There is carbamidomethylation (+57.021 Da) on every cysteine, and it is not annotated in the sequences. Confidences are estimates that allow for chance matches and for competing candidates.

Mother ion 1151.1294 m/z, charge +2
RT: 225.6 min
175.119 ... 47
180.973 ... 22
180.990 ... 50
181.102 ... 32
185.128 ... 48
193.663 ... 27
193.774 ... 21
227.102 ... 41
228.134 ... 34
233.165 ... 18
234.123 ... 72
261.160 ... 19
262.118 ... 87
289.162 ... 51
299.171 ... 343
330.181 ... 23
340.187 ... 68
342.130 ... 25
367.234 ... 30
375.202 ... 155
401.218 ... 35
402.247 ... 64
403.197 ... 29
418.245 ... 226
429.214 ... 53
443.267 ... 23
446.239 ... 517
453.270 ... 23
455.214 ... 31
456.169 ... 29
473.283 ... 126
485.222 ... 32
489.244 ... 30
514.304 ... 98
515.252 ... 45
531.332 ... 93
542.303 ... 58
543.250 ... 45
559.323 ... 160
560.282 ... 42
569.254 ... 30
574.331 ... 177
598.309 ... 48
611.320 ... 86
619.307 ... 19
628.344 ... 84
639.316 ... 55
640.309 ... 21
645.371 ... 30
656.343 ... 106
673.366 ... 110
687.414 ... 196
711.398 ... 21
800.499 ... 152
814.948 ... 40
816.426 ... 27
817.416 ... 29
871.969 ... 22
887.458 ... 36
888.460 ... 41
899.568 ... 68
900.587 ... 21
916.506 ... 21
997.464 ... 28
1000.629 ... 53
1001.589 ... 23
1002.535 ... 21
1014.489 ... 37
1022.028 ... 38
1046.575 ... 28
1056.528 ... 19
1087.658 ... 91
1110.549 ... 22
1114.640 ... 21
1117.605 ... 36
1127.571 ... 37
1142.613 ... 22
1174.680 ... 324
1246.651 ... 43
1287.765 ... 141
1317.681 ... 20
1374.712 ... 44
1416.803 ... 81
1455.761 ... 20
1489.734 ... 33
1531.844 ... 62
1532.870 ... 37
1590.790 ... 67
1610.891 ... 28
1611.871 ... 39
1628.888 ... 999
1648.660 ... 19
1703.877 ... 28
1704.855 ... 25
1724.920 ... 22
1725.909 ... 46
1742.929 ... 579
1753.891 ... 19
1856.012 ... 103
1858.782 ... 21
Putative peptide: ALNFINPDEISSTVLLTALNR
Reliability: high
Close rivals: none
Mods: none; Monoisotopic mass: 2300.2376 Da; Error: +2.9 ppm; Explained intensity: 75%; Bond coverage: 17 of 20; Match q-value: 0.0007; Order not fixed by the main ion series: A1-L2, S11-T13
Annotated peaks: y1 175.119, y2 289.162, y3 402.247, y4 473.283, y5 574.331, y6 687.414, y7 800.499, y8 899.568, y11 1174.680, y12 1287.765, y13 1416.803, y14 1531.844, y15 1628.888, y15²⁺ 814.948, y16 1742.929, y16²⁺ 871.969, y17 1856.012, b2 185.128, b3 299.171, b4 446.239, b5 559.323, b6 673.366, b9 1014.489, b10 1127.571, y15-NH3 1611.871, y16-H2O 1724.920, y16-NH3 1725.909, b4-NH3 429.214, b5-NH3 542.303, b6-NH3 656.343, b9-NH3 997.464, b10-NH3 1110.549, a4 418.245, a5 531.332, a6 645.371, p-NH3²⁺ 1142.613, internal-LN 228.134, internal-FI-CO 233.165, internal-NF-CO 234.123, internal-FI 261.160, internal-NF 262.118, internal-PDE 342.130, internal-LNF 375.202, internal-PDEI 455.214, internal-NPDE 456.169, internal-NFIN 489.244

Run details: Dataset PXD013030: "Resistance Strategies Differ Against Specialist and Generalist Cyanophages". Experimental condition: organism: Synechococcus; treatment: cyanophage infection. Digested with trypsin. Which instrument and fragmentation? Q Exactive and HCD.